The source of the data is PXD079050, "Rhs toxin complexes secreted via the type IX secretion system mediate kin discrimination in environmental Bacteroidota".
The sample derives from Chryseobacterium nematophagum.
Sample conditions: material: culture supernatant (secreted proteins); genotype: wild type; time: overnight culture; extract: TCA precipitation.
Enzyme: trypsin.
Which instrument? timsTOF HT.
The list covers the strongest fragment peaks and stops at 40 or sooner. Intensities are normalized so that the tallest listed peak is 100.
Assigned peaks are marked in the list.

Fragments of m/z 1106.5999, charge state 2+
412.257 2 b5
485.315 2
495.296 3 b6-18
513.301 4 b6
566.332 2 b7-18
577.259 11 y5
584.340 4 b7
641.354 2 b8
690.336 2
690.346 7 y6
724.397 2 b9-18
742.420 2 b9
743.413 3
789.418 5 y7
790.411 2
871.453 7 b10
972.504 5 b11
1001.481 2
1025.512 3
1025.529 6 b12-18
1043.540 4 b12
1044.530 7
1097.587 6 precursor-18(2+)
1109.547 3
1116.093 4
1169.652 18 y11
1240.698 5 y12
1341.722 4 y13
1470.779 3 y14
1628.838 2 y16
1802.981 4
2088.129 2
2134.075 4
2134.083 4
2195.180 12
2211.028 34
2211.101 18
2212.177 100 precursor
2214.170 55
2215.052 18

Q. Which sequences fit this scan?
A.
1) VAIGATAGTETAPGILVLSDNNK 99%

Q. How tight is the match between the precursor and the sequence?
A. The error is +4.8 ppm relative to the theoretical m/z of 1106.5946.

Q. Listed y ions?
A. y5, y6, y7, y11, y12, y13, y14 and y16.

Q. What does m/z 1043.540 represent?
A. At m/z 1043.540 the ion is b12, which denotes the first 12 residues (VAIGATAGTETA), charge 1+.

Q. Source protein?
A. Uncharacterized protein (D1631_13710, A0A3M7TH55), residues 106 to 128; the same sequence is also encoded elsewhere (other genes: 2).